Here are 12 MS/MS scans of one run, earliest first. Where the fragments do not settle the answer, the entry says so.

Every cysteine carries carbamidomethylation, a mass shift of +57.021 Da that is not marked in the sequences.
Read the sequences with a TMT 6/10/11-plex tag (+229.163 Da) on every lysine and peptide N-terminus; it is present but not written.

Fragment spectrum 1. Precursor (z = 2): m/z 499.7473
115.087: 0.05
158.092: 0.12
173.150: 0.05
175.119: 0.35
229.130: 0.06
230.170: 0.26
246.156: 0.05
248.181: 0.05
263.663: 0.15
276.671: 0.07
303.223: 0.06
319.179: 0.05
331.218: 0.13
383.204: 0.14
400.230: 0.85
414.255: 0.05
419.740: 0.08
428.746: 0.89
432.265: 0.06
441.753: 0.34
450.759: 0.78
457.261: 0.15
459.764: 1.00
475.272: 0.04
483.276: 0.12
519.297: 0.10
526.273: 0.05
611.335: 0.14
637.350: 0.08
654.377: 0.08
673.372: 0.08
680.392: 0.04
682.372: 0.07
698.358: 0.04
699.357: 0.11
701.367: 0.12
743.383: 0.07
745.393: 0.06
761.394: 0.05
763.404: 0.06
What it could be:
* TTS(ph)PGAR [confident]
Calculated monoisotopic mass: 997.4797 Da | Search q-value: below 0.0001 | Order not shown by the fragments: P4-G5
Ions assigned: [(158.092, "y1-NH3"), (175.119, "y1"), (229.130, "y2-NH3"), (230.170, "intact tag"), (246.156, "y2"), (303.223, "a1"), (331.218, "b1"), (383.204, "y4-NH3"), (400.230, "y4"), (414.255, "b2-H2O"), (432.265, "b2"), (450.759, "precursor-H3PO4^2+")]

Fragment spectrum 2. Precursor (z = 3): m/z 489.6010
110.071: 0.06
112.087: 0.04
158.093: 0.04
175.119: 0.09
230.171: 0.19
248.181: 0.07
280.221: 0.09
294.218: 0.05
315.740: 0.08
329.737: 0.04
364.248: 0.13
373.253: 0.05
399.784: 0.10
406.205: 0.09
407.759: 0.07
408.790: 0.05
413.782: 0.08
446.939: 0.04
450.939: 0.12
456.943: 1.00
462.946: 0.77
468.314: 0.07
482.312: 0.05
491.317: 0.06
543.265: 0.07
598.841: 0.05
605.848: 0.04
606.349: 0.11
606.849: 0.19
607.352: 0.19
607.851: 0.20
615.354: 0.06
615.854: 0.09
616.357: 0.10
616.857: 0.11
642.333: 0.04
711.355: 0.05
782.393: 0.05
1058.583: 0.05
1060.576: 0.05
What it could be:
* KAS(ph)VHSSGR [confident]
Calculated monoisotopic mass: 1465.7808 Da | Order not shown by the fragments: S6-G8
Ions assigned: [(110.071, "imm(H)"), (112.087, "imm(R-NH3)"), (158.093, "y1-NH3"), (175.119, "y1"), (230.171, "intact tag"), (294.218, "b1^2+"), (329.737, "b2^2+"), (364.248, "b3-H3PO4^2+"), (406.205, "y4"), (413.782, "b4-H3PO4^2+"), (456.943, "precursor-H3PO4^3+"), (482.312, "b5-H3PO4^2+"), (543.265, "y5"), (642.333, "y6"), (711.355, "y7-H3PO4"), (782.393, "y8-H3PO4")]

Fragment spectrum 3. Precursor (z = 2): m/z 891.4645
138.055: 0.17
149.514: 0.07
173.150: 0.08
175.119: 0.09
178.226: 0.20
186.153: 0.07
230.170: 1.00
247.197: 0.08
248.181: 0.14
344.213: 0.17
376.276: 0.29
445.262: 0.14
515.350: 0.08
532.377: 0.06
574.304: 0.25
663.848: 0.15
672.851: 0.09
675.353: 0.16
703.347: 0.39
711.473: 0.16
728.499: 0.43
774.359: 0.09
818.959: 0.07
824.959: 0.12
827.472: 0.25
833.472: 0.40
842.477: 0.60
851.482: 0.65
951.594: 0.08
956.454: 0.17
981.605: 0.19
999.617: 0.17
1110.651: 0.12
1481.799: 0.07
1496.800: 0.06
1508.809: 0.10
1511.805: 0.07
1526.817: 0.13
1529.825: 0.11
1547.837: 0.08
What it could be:
* NTEEPSS(ph)PVRK [probable]
* NTEEPS(ph)SPVRK [unlikely]
These differ only in where the modification sits.
Calculated monoisotopic mass: 1780.9126 Da | Order not shown by the fragments: P5-S7, P8-V9
Ions assigned under the best match: [(230.170, "intact tag"), (344.213, "b1"), (376.276, "y1"), (445.262, "b2"), (515.350, "y2-NH3"), (532.377, "y2"), (574.304, "b3"), (675.353, "a4"), (703.347, "b4"), (711.473, "y4-NH3"), (728.499, "y4"), (842.477, "precursor-H3PO4^2+"), (956.454, "b7-H3PO4"), (981.605, "y7-H3PO4"), (1110.651, "y8-H3PO4")]

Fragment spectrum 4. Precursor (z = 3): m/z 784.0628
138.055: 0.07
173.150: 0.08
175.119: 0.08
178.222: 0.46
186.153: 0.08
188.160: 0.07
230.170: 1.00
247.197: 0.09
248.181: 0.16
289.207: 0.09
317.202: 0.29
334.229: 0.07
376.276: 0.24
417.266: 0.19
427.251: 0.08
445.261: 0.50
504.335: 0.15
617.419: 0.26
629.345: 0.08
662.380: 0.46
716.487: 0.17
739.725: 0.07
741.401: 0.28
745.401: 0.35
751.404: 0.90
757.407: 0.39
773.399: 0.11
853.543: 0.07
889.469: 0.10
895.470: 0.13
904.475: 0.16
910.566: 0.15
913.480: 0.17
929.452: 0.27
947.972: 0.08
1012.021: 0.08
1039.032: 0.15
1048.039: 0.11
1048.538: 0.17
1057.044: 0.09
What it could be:
* SQPSSGSS(ph)PCRGHVLQK [probable]
* SQPSSGS(ph)SPCRGHVLQK [unlikely]
These differ only in where the modification sits.
Calculated monoisotopic mass: 2349.1666 Da | Order not shown by the fragments: P3-S4, S5-G6, S7-S8, P9-R11
Ions assigned under the best match: [(230.170, "intact tag"), (289.207, "a1"), (317.202, "b1"), (376.276, "y1"), (417.266, "a2"), (427.251, "b2-H2O"), (445.261, "b2"), (504.335, "y2"), (617.419, "y3"), (629.345, "b4"), (662.380, "y9^2+"), (716.487, "y4"), (745.401, "a6"), (751.404, "precursor-H3PO4^3+"), (773.399, "b6"), (853.543, "y5"), (904.475, "y15-H3PO4^2+"), (910.566, "y6"), (929.452, "b8-H3PO4")]

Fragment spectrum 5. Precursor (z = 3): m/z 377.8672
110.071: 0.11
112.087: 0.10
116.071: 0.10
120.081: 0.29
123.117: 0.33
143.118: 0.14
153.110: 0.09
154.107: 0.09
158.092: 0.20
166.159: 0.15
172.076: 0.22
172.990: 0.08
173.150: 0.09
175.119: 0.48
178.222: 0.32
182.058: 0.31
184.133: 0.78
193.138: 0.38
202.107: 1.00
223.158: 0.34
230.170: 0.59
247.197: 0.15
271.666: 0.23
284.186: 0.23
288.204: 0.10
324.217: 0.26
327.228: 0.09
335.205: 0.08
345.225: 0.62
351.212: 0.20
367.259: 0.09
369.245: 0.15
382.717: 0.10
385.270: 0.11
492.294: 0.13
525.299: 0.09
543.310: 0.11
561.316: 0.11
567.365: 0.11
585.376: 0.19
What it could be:
* RSS(ph)FGLR [likely]
* RS(ph)SFGLR [unlikely]
These differ only in where the modification sits.
Ions assigned under the best match: [(112.087, "imm(R-NH3)"), (120.081, "imm(F)"), (158.092, "y1-NH3"), (175.119, "y1"), (230.170, "intact tag"), (271.666, "b3-H3PO4^2+"), (288.204, "y2"), (345.225, "y3"), (492.294, "y4"), (561.316, "y5-H3PO4")]

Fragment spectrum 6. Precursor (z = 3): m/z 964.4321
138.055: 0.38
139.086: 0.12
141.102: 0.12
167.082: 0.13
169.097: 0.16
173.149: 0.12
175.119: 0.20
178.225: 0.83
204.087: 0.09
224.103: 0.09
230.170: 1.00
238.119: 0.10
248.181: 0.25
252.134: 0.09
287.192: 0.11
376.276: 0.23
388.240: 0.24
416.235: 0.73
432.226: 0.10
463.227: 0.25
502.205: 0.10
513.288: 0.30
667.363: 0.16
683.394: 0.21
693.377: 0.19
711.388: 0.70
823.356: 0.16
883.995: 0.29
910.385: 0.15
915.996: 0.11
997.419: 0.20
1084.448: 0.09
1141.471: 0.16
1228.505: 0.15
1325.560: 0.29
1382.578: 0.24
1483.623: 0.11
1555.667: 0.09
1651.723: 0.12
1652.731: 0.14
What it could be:
* GEPPTPPS(ph)PAPATGPSGSSSGSSEGSSGR [confident]
Calculated monoisotopic mass: 2890.2821 Da | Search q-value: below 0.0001 | Order not shown by the fragments: P4-T5, P6-A10, P11-A12, G21-E24, G25-G28
Ions assigned: [(141.102, "internal-PA-CO"), (169.097, "internal-PA"), (175.119, "y1"), (230.170, "intact tag"), (287.192, "b1"), (388.240, "a2"), (416.235, "b2"), (463.227, "y5"), (513.288, "b3"), (683.394, "a5"), (693.377, "b5-H2O"), (711.388, "b5"), (823.356, "y9"), (910.385, "y10"), (997.419, "y11"), (1084.448, "y12"), (1141.471, "y13"), (1228.505, "y14"), (1325.560, "y15"), (1382.578, "y16"), (1483.623, "y17"), (1651.723, "y19"), (1652.731, "y19 isotope")]

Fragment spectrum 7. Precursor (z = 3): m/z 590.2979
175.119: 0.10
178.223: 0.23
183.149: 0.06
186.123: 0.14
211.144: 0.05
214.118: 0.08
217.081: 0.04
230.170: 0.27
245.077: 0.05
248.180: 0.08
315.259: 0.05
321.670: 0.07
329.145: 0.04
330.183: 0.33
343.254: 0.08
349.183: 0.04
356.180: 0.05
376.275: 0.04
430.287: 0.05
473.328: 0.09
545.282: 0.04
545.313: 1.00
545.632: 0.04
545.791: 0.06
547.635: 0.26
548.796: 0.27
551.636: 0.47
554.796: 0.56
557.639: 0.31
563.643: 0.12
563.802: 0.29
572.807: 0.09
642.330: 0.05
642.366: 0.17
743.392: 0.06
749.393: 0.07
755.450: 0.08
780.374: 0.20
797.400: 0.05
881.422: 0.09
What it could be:
* ISDPLTSS(ph)PGRSSR [likely]
* ISDPLTS(ph)SPGRSSR [unlikely]
* ISDPLT(ph)SSPGRSSR [unlikely]
These differ only in where the modification sits.
Ions assigned under the best match: [(175.119, "y1"), (183.149, "internal-PL-CO"), (211.144, "internal-PL"), (230.170, "intact tag"), (315.259, "a1"), (321.670, "y6-NH3^2+"), (330.183, "y6^2+"), (343.254, "b1"), (349.183, "y3"), (430.287, "b2"), (545.282, "y5-NH3"), (545.313, "b3"), (557.639, "precursor-H3PO4^3+"), (563.802, "y11-H3PO4^2+"), (642.330, "y6-NH3"), (642.366, "b4"), (755.450, "b5")]

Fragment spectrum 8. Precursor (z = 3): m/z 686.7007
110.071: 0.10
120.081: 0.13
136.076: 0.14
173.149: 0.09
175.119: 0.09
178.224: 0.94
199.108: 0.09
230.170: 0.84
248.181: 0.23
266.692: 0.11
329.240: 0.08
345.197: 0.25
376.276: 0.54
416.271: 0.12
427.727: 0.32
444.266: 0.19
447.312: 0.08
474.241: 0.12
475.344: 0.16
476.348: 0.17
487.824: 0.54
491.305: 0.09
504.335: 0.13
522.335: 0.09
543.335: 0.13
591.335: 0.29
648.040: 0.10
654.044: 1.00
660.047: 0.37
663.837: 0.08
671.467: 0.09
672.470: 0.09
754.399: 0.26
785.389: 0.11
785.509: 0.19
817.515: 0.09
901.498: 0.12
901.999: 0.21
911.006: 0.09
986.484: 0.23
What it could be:
* DVFYYS(ph)PSGKK [confident]
Calculated monoisotopic mass: 2057.0843 Da | Order not shown by the fragments: Y5-S6, P7-K10
Ions assigned: [(120.081, "imm(F)"), (136.076, "imm(Y)"), (230.170, "intact tag"), (345.197, "b1"), (376.276, "y1"), (416.271, "a2"), (444.266, "b2"), (487.824, "y5^2+"), (522.335, "y6-H3PO4^2+"), (591.335, "b3"), (654.044, "precursor-H3PO4^3+"), (754.399, "b4"), (986.484, "b6-H3PO4")]

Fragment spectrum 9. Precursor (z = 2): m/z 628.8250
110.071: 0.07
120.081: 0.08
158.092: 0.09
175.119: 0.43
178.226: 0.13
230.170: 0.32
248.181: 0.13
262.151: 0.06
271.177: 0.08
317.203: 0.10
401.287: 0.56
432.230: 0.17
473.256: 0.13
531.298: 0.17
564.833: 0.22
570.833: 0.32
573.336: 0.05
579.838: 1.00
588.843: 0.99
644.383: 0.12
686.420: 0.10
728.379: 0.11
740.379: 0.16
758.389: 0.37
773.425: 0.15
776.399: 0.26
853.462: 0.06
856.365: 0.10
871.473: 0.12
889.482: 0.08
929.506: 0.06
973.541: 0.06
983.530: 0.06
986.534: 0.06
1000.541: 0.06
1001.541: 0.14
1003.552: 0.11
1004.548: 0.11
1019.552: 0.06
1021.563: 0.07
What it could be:
* SSS(ph)LGDLLR [possible]
* SS(ph)SLGDLLR [possible]
These differ only in where the modification sits.
Ions assigned under the best match: [(158.092, "y1-NH3"), (175.119, "y1"), (230.170, "intact tag"), (271.177, "y2-NH3"), (317.203, "b1"), (401.287, "y3"), (473.256, "b3-H3PO4"), (573.336, "y5"), (579.838, "precursor-H3PO4^2+"), (686.420, "y6"), (758.389, "b6-H3PO4"), (856.365, "b6"), (871.473, "b7-H3PO4")]

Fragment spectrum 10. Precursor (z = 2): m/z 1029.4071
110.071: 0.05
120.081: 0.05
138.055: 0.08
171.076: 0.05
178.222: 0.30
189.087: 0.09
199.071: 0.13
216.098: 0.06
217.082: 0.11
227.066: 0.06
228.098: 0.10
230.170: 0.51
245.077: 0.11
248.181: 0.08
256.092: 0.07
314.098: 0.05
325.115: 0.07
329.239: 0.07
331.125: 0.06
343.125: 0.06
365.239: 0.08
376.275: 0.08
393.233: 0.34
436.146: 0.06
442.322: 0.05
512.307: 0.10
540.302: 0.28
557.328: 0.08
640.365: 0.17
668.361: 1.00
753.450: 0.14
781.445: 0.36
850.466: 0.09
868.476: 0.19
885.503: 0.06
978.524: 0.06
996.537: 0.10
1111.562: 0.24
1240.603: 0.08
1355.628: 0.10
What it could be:
* YFQISQDEDGS(ph)ESED [possible]
* YFQISQDEDGSES(ph)ED [possible]
These differ only in where the modification sits.
Ions assigned under the best match: [(120.081, "imm(F)"), (189.087, "internal-ES-CO"), (199.071, "internal-ES-H2O"), (216.098, "internal-SQ"), (217.082, "internal-ES"), (230.170, "intact tag"), (245.077, "y2-H2O"), (331.125, "internal-SQD"), (365.239, "a1"), (393.233, "b1"), (512.307, "a2"), (540.302, "b2"), (640.365, "a3"), (668.361, "b3"), (753.450, "a4"), (781.445, "b4"), (850.466, "b5-H2O"), (868.476, "b5"), (978.524, "b6-H2O"), (996.537, "b6"), (1111.562, "b7"), (1240.603, "b8"), (1355.628, "b9")]

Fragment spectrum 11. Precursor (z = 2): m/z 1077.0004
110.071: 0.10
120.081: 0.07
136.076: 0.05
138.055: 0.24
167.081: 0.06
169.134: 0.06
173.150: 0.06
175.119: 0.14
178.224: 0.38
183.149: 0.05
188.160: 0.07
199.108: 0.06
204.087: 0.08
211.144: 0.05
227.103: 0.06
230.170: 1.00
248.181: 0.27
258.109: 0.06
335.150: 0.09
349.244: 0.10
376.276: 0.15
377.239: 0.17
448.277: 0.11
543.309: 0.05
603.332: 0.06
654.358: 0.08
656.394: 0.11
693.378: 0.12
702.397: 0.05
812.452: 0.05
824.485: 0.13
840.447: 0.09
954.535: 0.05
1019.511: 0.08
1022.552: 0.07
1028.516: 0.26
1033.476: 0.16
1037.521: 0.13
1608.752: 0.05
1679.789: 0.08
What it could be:
* FASGTFLS(ph)PSASVQECR [probable]
Calculated monoisotopic mass: 2151.9863 Da | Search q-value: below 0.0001 | Order not shown by the fragments: S3-T5, L7-S8, P9-E15
Ions assigned: [(120.081, "imm(F)"), (175.119, "y1"), (230.170, "intact tag"), (335.150, "y2"), (349.244, "a1"), (377.239, "b1"), (448.277, "b2"), (693.378, "b5"), (812.452, "a6"), (840.447, "b6"), (1022.552, "b8-H3PO4"), (1033.476, "y9")]

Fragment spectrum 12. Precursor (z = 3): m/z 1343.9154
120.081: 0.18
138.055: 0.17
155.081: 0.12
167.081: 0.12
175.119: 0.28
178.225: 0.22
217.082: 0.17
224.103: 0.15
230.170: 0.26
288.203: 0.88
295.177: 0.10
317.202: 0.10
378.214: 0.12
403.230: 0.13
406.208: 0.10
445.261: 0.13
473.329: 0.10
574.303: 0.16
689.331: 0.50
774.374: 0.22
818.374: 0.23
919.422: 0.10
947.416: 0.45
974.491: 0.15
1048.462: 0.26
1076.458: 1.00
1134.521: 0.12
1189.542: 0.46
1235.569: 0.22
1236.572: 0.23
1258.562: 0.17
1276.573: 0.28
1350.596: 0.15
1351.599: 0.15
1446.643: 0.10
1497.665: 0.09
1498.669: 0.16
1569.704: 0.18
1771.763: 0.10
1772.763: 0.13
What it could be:
* SQEDEEEISTS(ph)PGVSEFVSDAFDTCSLNQEDLR [likely]
* SQEDEEEISTSPGVSEFVS(ph)DAFDTCSLNQEDLR [unlikely]
* SQEDEEEISTSPGVS(ph)EFVSDAFDTCSLNQEDLR [unlikely]
These differ only in where the modification sits.
Ions assigned under the best match: [(120.081, "imm(F)"), (155.081, "internal-PG"), (175.119, "y1"), (217.082, "internal-SE"), (230.170, "intact tag"), (288.203, "y2"), (317.202, "b1"), (403.230, "y3"), (445.261, "b2"), (574.303, "b3"), (689.331, "b4"), (774.374, "y6"), (818.374, "b5"), (919.422, "a6"), (947.416, "b6"), (974.491, "y8"), (1048.462, "a7"), (1076.458, "b7"), (1134.521, "y9"), (1189.542, "b8"), (1235.569, "y10"), (1236.572, "y10 isotope"), (1258.562, "b9-H2O"), (1276.573, "b9"), (1350.596, "y11"), (1351.599, "y11 isotope"), (1446.643, "b11-H3PO4"), (1497.665, "y12"), (1498.669, "y12 isotope")]

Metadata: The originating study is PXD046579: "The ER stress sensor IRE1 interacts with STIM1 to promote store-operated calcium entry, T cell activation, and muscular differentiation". The biological source of the sample is Mus musculus. The sample: strain: mouse embryonic fibroblasts; material: cells; medium: 25 mM glucose medium; extract: Fe-NTA phosphopeptide enrichment; mixed genotypes: IRE1 knockout and IRE1 knockout with IRE1-HA re-expression. Digest: trypsin. Acquisition: HCD on Orbitrap Fusion Lumos.